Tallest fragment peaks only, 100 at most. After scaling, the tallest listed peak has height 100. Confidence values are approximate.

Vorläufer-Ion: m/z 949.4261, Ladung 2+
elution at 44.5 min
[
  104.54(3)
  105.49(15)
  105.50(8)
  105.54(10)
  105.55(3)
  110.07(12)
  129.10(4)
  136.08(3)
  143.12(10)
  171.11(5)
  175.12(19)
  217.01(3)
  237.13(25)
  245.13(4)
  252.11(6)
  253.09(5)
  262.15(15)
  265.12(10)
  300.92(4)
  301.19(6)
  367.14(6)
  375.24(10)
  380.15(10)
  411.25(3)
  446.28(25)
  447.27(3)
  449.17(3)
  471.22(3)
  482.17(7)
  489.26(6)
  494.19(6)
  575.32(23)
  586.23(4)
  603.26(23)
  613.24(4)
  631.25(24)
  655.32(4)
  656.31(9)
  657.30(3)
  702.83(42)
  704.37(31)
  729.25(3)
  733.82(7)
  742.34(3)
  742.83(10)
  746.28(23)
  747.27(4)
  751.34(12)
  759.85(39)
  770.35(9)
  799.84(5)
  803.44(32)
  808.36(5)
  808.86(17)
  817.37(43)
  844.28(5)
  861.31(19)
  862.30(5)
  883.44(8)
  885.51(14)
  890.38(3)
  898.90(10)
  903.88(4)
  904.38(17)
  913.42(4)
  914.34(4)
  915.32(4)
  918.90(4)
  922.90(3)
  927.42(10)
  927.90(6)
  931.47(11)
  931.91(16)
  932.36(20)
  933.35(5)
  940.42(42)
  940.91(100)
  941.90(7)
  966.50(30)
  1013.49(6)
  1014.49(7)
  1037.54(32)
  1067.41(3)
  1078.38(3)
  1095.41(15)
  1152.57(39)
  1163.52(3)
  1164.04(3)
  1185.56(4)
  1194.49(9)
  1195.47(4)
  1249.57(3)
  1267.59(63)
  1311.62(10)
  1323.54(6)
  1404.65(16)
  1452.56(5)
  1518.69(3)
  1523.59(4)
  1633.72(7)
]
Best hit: TYDNHDDAYVEEALSR
Certainty: 99%
Not ruled out: none
Mods: none; Calculated monoisotopic mass: 1896.8126 Da; Error: +13.2 ppm; Share of listed intensity explained: 74%; Cleavages seen: 15 of 15; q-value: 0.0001
Assigned peaks: 110.07 is imm(H); 136.08 is imm(Y); 175.12 is y1; 237.13 is a2; 245.13 is y2-NH3; 252.11 is int. NH; 253.09 is int. HD; 262.15 is y2; 265.12 is b2; 367.14 is int. DNH; 375.24 is y3; 380.15 is b3; 446.28 is y4; 482.17 is int. DNHD; 494.19 is b4; 575.32 is y5; 603.26 is a5; 613.24 is b5-H2O; 631.25 is b5; 702.83 is y12++; 704.37 is y6; 729.25 is b6-NH3; 746.28 is b6; 751.34 is y13-NH3++; 759.85 is y13++; 803.44 is y7; 808.36 is y14-H2O++; 808.86 is y14-NH3++; 817.37 is y14++; 844.28 is b7-NH3; 861.31 is b7; 890.38 is y15-NH3++; 898.90 is y15++; 914.34 is b8-H2O; 915.32 is b8-NH3; 932.36 is b8; 940.42 is parent-H2O++; 940.91 is parent-NH3++; 966.50 is y8; 1037.54 is y9; 1067.41 is a9; 1095.41 is b9; 1152.57 is y10; 1194.49 is b10; 1267.59 is y11; 1404.65 is y12; 1518.69 is y13; 1633.72 is y14

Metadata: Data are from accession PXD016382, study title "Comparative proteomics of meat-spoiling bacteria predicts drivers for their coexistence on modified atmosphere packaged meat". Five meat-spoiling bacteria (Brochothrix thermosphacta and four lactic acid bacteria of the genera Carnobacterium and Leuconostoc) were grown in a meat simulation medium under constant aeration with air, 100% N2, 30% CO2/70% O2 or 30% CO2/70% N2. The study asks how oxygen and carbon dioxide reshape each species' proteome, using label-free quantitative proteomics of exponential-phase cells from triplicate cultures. The sample: material: bacterial cells; medium: meat simulation medium; time: exponential growth phase. Proteins were cut into peptides with trypsin. Acquisition: HCD on Q Exactive HF-X.